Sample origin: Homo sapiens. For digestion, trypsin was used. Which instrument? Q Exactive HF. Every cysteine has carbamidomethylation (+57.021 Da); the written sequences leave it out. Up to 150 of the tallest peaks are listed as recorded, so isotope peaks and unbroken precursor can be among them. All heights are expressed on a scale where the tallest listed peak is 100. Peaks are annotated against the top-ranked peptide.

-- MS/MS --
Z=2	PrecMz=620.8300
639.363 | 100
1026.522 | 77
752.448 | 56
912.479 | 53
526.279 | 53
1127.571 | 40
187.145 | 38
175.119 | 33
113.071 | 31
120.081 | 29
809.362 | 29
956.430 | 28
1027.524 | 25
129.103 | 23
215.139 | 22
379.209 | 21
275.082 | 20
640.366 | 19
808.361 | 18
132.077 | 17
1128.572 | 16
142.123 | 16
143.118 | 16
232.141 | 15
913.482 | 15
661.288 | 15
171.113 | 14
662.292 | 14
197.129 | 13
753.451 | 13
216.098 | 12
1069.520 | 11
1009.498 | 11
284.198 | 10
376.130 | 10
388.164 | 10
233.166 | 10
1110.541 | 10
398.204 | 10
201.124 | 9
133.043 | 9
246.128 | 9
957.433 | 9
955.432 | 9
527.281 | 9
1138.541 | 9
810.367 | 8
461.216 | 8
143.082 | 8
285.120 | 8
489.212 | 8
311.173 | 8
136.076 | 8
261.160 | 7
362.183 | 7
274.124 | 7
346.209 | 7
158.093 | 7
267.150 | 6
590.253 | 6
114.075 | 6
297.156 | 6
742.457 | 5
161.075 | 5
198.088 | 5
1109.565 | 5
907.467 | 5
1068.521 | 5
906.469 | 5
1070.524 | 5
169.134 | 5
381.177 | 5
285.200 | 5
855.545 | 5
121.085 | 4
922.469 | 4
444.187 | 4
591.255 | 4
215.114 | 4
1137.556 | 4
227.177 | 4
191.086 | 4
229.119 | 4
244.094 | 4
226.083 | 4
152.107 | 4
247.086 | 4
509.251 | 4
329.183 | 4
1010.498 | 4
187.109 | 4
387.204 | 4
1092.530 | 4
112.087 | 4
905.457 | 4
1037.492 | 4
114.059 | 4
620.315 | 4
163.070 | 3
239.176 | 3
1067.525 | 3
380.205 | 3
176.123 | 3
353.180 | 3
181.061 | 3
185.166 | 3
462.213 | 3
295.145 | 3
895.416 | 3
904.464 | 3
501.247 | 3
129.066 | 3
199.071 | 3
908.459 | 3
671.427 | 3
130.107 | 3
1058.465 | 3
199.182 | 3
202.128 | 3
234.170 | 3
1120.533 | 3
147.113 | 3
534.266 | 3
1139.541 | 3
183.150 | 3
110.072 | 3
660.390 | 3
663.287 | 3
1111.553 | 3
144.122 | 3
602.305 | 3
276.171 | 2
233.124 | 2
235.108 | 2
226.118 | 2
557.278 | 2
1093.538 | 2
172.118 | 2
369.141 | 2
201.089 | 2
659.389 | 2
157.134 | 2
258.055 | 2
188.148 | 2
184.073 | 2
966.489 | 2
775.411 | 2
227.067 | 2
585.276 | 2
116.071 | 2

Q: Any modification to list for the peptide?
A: No, none.

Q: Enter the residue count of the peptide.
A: Length: 10 residues.

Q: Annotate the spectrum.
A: 175.119 y(1) +R; 232.141 y(2) +G; 379.209 y(3) +F; 526.279 y(4) +F; 639.363 y(5) +L; 752.448 y(6) +I; 912.479 y(7) +C; 1026.522 y(8) +N; 1127.571 y(9) +T; 215.139 b(2) +IT; 329.183 b(3) +N; 489.212 b(4) +C; 158.093 y(1)-17; 215.114 y(2)-17; 362.183 y(3)-17; 509.251 y(4)-17; 1009.498 y(8)-17; 1109.565 y(9)-18; 1110.541 y(9)-17; 197.129 b(2)-18; 311.173 b(3)-18; 585.276 b(5)-17; 187.145 a(2); 461.216 a(4); 198.088 int TN-18; 199.182 int IL-28; 216.098 int TN; 227.177 int IL; 233.166 int LF-28; 246.128 int CI-28; 247.086 int NC-28; 261.160 int LF; 267.150 int FF-28; 274.124 int CI; 275.082 int NC; 295.145 int FF; 376.130 int TNC; 387.204 int CIL; 388.164 int NCI; 501.247 int NCIL; 112.087 imm. R-17; 120.081 imm. F; 133.043 imm. C(cam); 121.085 imm. F 13C; 176.123 y(1) 13C; 188.148 a(2) 13C; 234.170 int LF-28 13C; 527.281 y(4) 13C; 640.366 y(5) 13C; 753.451 y(6) 13C; 913.482 y(7) 13C; 1010.498 y(8)-17 13C; 1027.524 y(8) 13C; 1111.553 y(9)-17 13C; 1128.572 y(9) 13C

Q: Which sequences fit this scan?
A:
  ITNCILFFGR [0.99]